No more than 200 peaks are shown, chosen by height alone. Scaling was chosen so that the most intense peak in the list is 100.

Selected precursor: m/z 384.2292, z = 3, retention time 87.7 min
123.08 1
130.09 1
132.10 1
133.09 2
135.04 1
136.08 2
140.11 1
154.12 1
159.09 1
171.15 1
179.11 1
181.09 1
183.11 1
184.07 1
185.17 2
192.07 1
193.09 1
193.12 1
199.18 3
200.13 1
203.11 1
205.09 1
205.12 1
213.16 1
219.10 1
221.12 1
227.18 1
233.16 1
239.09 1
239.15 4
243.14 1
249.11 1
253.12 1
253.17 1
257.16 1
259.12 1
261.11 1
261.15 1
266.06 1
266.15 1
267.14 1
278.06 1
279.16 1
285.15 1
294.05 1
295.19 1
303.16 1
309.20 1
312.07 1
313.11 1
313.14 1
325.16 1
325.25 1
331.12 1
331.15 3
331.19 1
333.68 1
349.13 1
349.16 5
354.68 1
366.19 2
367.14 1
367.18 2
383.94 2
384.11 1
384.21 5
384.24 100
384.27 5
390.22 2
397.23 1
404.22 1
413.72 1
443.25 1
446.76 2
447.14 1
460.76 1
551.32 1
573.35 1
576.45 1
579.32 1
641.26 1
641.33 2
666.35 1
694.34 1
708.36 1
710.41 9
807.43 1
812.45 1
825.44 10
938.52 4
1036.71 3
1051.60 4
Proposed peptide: VLIDHRWVL, probability 99%
Mods: none
Error: -0.1 ppm
Backbone bonds with an ion: 7 of 8
Protein: Kallikrein-12 (KLK12, Q9UKR0)
Taxon: Homo sapiens
Peak assignments: 132.10 y1, 159.09 imm(W), 185.17 a2, 213.16 b2, 404.22 y6-H2O++, 460.76 b7++, 573.35 y4, 579.32 int(HRWV), 710.41 y5, 807.43 y6-H2O, 825.44 y6, 938.52 y7, 1051.60 y8

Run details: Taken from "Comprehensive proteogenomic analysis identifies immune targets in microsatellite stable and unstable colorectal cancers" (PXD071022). Organism of origin: Homo sapiens. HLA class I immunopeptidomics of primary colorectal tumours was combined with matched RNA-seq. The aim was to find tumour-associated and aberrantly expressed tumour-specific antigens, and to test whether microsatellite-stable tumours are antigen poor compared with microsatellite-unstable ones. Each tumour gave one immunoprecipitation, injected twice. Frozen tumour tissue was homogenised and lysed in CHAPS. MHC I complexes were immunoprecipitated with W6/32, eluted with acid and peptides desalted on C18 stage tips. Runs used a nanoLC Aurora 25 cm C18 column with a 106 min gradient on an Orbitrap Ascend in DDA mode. Experimental condition: material: primary tumor tissue (colon); clinical group: colorectal adenocarcinoma; extract: HLA class I peptides (W6/32 immunoprecipitation). These are peptides measured without any protease digest. The instrument was Orbitrap Ascend.